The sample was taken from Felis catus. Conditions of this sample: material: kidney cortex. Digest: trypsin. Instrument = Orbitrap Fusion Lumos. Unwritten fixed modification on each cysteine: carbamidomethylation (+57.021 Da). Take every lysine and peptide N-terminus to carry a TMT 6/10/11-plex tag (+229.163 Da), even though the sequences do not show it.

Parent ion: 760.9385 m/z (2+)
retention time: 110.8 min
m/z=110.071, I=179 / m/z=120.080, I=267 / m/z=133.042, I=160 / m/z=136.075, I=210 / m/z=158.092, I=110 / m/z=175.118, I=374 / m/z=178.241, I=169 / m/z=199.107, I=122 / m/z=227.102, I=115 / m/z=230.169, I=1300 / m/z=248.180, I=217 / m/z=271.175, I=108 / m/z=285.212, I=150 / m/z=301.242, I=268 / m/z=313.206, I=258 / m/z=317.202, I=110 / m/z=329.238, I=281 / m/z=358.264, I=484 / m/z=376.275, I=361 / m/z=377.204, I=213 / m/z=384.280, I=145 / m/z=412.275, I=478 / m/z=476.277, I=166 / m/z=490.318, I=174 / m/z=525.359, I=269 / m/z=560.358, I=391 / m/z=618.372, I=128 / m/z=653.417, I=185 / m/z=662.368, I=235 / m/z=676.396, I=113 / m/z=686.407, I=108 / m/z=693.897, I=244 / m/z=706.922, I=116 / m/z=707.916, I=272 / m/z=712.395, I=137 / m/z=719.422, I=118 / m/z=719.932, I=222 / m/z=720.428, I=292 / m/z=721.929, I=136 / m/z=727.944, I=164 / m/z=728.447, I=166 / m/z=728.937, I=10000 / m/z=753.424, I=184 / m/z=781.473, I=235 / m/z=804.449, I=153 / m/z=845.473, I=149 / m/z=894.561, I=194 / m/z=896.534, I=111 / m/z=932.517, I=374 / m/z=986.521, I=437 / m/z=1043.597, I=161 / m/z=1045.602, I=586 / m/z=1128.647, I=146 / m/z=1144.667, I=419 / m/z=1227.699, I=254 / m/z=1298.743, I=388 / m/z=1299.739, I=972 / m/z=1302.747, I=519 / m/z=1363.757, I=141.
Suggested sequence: M[+15.9949]VLQQISTSLR
Confidence: 0.90
Other candidates: nothing close
Modifications: oxidation on M1 | Molecular formula: C62[13C]4H118N17[15N]O20S | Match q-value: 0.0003 | Residues the ladder does not order: I6-S7, T8-L10
Peak assignments:
158.092  y1-NH3
175.118  y1
230.169  whole tag
271.175  y2-NH3
377.204  b1
412.275  b2-CH4SO
476.277  b2
525.359  b3-CH4SO
653.417  b4-CH4SO
676.396  y6
728.937  precursor-CH4SO²⁺
781.473  b5-CH4SO
804.449  y7
845.473  b5
894.561  b6-CH4SO
932.517  y8
1045.602  b7
1144.667  y10